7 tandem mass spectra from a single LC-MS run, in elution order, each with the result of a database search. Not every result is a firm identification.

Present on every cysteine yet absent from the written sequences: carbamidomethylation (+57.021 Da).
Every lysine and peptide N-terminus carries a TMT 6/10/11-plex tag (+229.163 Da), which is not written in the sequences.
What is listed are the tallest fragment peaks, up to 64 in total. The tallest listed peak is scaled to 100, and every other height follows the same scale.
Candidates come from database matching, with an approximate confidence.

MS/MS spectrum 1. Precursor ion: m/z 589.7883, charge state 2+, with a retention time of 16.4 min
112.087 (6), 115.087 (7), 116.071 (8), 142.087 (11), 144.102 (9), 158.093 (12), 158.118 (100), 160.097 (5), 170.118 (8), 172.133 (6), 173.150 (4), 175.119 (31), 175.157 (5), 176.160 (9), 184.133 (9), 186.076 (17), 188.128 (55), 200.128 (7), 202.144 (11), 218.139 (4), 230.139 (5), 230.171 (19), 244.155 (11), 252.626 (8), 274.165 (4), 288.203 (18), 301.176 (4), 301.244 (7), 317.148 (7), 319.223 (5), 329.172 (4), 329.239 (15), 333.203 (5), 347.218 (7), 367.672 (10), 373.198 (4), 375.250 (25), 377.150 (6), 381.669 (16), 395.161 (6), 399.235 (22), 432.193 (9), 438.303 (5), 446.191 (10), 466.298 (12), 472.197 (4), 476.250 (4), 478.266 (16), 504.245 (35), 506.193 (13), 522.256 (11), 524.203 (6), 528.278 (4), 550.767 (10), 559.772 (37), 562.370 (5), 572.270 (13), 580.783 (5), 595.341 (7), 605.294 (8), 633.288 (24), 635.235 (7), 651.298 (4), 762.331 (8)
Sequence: VHEEEIR, carrying a calcium ion in place of two protons (+37.947 Da) at an undetermined site
Assignment confidence: highly likely, 90%
Fragment assignments: 112.087 -> immonium R-NH3 | 158.093 -> y1-NH3 | 175.119 -> y1 | 230.171 -> whole tag | 288.203 -> y2 | 301.244 -> a1 | 329.239 -> b1 | 381.669 -> b4 2+ | 399.235 -> y3-H2O | 438.303 -> a2 | 446.191 -> b5 2+ | 466.298 -> b2 | 528.278 -> y4-H2O | 580.783 -> precursor-H2O 2+ | 605.294 -> a3 | 633.288 -> b3 | 762.331 -> b4

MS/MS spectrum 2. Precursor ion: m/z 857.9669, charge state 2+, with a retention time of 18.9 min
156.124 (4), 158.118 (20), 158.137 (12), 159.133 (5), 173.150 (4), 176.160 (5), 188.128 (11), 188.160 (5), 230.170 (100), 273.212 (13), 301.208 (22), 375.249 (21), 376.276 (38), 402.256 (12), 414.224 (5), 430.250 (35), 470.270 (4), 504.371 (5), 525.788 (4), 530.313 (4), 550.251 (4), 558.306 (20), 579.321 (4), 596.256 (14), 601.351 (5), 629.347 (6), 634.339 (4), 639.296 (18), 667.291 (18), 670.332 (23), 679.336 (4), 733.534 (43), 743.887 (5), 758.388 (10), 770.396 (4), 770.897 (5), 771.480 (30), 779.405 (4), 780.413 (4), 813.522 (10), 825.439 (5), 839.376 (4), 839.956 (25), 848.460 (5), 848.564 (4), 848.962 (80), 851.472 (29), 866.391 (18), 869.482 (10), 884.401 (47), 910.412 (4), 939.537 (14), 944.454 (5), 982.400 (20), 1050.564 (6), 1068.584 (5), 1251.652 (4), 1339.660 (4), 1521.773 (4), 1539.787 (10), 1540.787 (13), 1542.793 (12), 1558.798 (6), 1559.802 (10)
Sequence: AEQAEADKK plus a calcium ion in place of two protons (+37.947 Da), site not determined
Assignment confidence: highly likely, 90%
Fragment assignments: 230.170 -> whole tag | 273.212 -> a1 | 301.208 -> b1 | 376.276 -> y1 | 402.256 -> a2 | 430.250 -> b2 | 530.313 -> a3 | 558.306 -> b3 | 579.321 -> y6 2+ | 601.351 -> a4 | 629.347 -> b4 | 634.339 -> y7-H2O 2+ | 670.332 -> b8 2+ | 733.534 -> y2 | 848.564 -> y3 | 848.962 -> precursor-H2O 2+ | 982.400 -> b7 | 1068.584 -> y5-H2O | 1339.660 -> b8

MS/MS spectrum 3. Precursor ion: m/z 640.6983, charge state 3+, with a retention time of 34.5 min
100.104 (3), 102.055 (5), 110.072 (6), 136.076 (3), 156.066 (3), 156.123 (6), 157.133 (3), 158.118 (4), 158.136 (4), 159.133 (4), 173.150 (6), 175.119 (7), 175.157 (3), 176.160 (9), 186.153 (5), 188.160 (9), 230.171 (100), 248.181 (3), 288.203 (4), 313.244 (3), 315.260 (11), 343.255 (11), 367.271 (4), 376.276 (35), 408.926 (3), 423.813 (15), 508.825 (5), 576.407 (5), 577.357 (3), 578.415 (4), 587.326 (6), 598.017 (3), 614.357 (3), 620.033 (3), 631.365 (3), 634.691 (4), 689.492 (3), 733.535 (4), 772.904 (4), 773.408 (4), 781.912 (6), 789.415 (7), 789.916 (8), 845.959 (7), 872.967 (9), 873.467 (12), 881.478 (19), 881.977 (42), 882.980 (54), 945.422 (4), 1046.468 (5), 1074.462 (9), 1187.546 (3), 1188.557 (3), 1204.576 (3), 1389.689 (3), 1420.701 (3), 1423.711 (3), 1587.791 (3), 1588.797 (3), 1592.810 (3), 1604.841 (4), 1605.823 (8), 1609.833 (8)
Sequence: LEDECS[Dehydrated]ELKK
Assignment confidence: about even, 60%
Could also be: LEDE[Dehydrated]CSELKK - less likely, 15%; LEDECSE[Dehydrated]LKK - less likely, 10%
Fragment assignments (best match): 102.055 -> immonium E | 230.171 -> whole tag | 315.260 -> a1 | 343.255 -> b1 | 367.271 -> y2 2+ | 376.276 -> y1 | 423.813 -> y3 2+ | 587.326 -> b3 | 634.691 -> precursor-H2O 3+ | 733.535 -> y2 | 772.904 -> b9 2+ | 773.408 -> b9 2+ M+1 | 789.415 -> y9 2+ | 789.916 -> y9 2+ M+1 | 945.422 -> b6 | 1046.468 -> a7 | 1074.462 -> b7 | 1187.546 -> b8 | 1188.557 -> b8 M+1

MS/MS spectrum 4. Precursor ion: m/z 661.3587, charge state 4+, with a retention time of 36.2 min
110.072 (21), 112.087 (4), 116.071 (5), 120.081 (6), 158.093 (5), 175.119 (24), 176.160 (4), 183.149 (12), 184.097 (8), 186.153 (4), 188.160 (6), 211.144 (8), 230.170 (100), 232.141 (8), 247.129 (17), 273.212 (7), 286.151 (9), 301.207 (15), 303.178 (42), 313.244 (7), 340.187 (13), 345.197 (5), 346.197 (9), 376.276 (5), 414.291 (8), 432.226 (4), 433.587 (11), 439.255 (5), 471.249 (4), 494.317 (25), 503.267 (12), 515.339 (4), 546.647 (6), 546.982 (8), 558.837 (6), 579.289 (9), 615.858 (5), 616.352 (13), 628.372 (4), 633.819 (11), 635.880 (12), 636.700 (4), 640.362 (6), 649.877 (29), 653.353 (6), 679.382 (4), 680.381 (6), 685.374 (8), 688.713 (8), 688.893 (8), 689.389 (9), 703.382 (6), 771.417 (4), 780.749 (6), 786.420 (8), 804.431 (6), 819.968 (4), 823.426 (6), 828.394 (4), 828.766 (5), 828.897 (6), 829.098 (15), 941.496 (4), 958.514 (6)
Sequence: AITKDENEW[Dioxidation]KEFEQR
Assignment confidence: highly likely, 85%
Fragment assignments: 112.087 -> immonium R-NH3 | 120.081 -> immonium F | 158.093 -> y1-NH3 | 175.119 -> y1 | 230.170 -> whole tag | 273.212 -> a1 | 286.151 -> y2-NH3 | 301.207 -> b1 | 303.178 -> y2 | 414.291 -> b2 | 494.317 -> b5 2+ | 515.339 -> b3 | 558.837 -> b6 2+ | 579.289 -> y4 | 615.858 -> b7 2+ | 633.819 -> y7-NH3 2+ | 680.381 -> b8 2+ | 688.713 -> b11 3+ | 703.382 -> TKDE internal | 780.749 -> b13 3+ | 828.394 -> y10 2+ | 828.897 -> y10 2+ M+1

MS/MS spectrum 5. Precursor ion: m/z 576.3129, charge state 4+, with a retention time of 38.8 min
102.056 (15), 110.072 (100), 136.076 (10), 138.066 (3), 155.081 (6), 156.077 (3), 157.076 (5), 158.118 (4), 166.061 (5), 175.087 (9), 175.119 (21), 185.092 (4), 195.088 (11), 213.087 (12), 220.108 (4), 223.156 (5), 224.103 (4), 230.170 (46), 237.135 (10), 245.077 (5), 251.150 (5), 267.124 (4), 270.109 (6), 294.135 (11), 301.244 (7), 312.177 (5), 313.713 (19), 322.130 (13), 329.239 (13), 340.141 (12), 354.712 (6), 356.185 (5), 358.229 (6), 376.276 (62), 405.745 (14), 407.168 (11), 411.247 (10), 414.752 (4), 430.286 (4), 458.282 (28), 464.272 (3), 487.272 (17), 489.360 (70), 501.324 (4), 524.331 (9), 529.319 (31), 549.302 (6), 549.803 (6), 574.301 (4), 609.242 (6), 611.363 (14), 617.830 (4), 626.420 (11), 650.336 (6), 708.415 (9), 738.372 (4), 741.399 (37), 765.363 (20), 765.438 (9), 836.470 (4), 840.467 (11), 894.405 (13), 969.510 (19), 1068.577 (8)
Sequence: VEAPDVEVHGPDW[Oxidation]HLK
Assignment confidence: more likely than not, 65%
Could also be: VEAPDVEVHGP[Oxidation]DWHLK - less likely, 10%
Fragment assignments (best match): 102.056 -> immonium E | 110.072 -> immonium H | 155.081 -> GP internal | 185.092 -> PD-CO internal | 195.088 -> HG internal | 213.087 -> PD internal | 223.156 -> HL-CO internal | 230.170 -> whole tag | 237.135 -> VH internal | 251.150 -> HL internal | 270.109 -> GPD internal | 301.244 -> a1 | 313.713 -> y3 2+ | 329.239 -> b1 | 340.141 -> W[Oxidation]H internal | 376.276 -> y1 | 407.168 -> HGPD internal | 414.752 -> y4 2+ | 430.286 -> a2 | 458.282 -> b2 | 489.360 -> y2 | 501.324 -> a3 | 529.319 -> b3 | 549.302 -> y7 2+ | 549.803 -> y7 2+ M+1 | 617.830 -> y8 2+ | 626.420 -> y3 | 741.399 -> b5 | 840.467 -> b6 | 969.510 -> b7 | 1068.577 -> b8

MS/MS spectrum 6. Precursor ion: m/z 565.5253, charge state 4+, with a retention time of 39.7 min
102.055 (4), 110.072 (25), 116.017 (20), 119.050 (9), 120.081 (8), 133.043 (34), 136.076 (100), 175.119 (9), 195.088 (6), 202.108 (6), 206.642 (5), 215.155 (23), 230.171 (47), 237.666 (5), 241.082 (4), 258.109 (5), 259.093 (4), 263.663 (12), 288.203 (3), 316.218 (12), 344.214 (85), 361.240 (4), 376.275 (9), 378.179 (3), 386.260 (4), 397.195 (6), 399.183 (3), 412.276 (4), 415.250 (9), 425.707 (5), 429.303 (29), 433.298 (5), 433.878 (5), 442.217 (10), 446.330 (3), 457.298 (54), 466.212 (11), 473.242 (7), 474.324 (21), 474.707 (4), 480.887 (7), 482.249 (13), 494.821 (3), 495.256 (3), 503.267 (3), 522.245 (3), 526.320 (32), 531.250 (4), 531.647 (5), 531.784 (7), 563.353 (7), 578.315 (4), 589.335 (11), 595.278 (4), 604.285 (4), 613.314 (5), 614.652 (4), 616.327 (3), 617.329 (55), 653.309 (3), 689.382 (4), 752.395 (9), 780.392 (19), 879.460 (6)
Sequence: NICYVITHGDAKDQE plus a calcium ion in place of two protons (+37.947 Da), site not determined
Assignment confidence: about even, 40%
Fragment assignments: 102.055 -> immonium E | 110.072 -> immonium H | 133.043 -> immonium C(cam) | 136.076 -> immonium Y | 195.088 -> HG internal | 230.171 -> whole tag | 258.109 -> y2-H2O | 259.093 -> y2-NH3 | 316.218 -> a1 | 344.214 -> b1 | 429.303 -> a2 | 457.298 -> b2 | 589.335 -> a3 | 617.329 -> b3 | 752.395 -> a4 | 780.392 -> b4 | 879.460 -> b5

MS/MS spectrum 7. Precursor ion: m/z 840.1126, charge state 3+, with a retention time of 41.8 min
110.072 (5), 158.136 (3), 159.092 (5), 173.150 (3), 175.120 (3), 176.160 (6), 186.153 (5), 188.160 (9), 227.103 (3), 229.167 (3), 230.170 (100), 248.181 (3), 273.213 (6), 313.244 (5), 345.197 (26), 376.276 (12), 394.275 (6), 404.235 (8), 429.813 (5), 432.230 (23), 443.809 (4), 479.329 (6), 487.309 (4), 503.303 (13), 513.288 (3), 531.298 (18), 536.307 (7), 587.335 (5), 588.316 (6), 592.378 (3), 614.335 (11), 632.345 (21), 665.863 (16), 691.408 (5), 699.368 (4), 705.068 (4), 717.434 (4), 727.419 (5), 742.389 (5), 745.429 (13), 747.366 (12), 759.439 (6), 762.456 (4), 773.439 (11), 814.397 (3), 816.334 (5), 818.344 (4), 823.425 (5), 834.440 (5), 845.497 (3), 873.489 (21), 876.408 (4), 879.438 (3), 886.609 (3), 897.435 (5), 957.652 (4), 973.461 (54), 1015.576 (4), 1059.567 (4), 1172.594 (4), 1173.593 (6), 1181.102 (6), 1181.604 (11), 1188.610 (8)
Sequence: DSVTLQWEKPECD[Dehydrated]GGK
Assignment confidence: highly likely, 85%
Fragment assignments: 159.092 -> immonium W | 227.103 -> PE internal | 230.170 -> whole tag | 345.197 -> b1 | 376.276 -> y1 | 404.235 -> a2 | 432.230 -> b2 | 487.309 -> EK internal | 503.303 -> a3 | 513.288 -> b3-H2O | 531.298 -> b3 | 587.335 -> y4 | 614.335 -> b4-H2O | 632.345 -> b4 | 665.863 -> y8 2+ | 717.434 -> a5 | 727.419 -> b5-H2O | 745.429 -> b5 | 747.366 -> y5 | 773.439 -> b9 2+ | 823.425 -> y10 2+ | 834.440 -> precursor-NH3 3+ | 845.497 -> a6 | 873.489 -> b6 | 876.408 -> y6 | 973.461 -> y7 | 1059.567 -> b7 | 1188.610 -> b8

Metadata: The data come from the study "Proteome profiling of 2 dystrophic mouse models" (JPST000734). Material from Mus musculus was analysed. Experimental condition: strain: C57BL/6 background; material: tibialis anterior muscle; health: mixed: healthy and Duchenne muscular dystrophy models; time: 16 weeks of age; multiplexed genotypes: wild type, mdx, mdx52 (3 mice each); fraction: IEF fraction 62. Protein digestion was performed with trypsin. Recorded with HCD fragmentation (instrument: Q Exactive).